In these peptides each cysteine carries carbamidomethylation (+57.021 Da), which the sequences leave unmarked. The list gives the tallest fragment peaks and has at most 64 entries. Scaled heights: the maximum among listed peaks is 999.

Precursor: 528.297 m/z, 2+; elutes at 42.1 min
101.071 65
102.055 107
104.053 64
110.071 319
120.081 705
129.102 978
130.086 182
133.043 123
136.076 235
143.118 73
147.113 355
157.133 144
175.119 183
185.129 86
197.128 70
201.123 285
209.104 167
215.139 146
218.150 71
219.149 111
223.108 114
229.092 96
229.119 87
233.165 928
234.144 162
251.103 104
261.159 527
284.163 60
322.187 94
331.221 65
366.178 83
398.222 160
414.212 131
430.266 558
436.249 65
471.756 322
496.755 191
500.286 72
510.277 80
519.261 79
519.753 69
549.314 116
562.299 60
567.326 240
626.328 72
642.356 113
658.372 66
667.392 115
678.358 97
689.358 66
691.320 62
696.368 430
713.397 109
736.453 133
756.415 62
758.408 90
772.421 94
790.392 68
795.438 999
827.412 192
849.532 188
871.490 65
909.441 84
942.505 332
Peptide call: LFVEHPVSK
P(correct): 0.99
Theoretical neutral mass: 1054.5811 Da; Matched intensity: 66%; Bonds covered: 7 of 8; Measured neutral mass: 1054.579 Da
Peak identities:
102.055  imm(E)
110.071  imm(H)
120.081  imm(F)
129.102  y1-H2O
130.086  y1-NH3
147.113  y1
197.128  int(PV)
201.123  int(VE-CO)
229.119  int(VE)
233.165  a2
234.144  y2
261.159  b2
284.163  y5++
366.178  int(VEH)
398.222  y7++
430.266  y4
471.756  y8++
549.314  y5-H2O
567.326  y5
626.328  b5
678.358  y6-H2O
696.368  y6
795.438  y7
942.505  y8

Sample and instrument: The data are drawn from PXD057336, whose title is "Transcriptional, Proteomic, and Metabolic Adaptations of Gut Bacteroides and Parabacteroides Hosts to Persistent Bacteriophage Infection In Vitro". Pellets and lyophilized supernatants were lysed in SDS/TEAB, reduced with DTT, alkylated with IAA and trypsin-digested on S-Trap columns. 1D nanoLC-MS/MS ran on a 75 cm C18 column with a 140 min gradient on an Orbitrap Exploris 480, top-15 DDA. The protease here was trypsin. Recorded with HCD fragmentation (instrument: Orbitrap Exploris 480).